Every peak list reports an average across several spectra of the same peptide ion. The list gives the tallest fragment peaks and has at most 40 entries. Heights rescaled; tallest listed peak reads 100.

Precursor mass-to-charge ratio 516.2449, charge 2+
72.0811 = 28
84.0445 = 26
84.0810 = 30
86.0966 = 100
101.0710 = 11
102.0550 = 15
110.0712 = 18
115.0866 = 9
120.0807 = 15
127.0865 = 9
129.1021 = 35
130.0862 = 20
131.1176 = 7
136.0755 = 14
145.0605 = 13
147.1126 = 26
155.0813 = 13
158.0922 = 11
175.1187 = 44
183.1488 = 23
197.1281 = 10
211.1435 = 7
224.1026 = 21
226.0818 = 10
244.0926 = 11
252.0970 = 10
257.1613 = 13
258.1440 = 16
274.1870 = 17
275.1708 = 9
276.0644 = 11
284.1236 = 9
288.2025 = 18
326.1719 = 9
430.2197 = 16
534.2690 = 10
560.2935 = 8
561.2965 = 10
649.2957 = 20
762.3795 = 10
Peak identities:
  86.0966 immonium L/I
  129.1021 y1-H2O
  84.0810 immonium K-NH3
  72.0811 immonium V
  147.1126 y1
  84.0445 immonium Q-NH3
  649.2957 y5
  130.0862 y1-NH3
  258.1440 y2-NH3
  430.2197 y7++
  257.1613 y2-H2O
  145.0605 a2
  101.0710 immonium Q
  762.3795 y6
  534.2690 y4
  252.0970 b3-H2O
  275.1708 y2
  326.1719 internal PLD
ID: N(+0.98)GPLDC(+57.02)VQK
Reliability: 99%
Monoisotopic mass: 1030.4753 Da
Taxon: Escherichia coli
Residues the ladder does not order: N1-G2, C6-V7

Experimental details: The sample was obtained from Escherichia coli. Precursor fragmentation: HCD.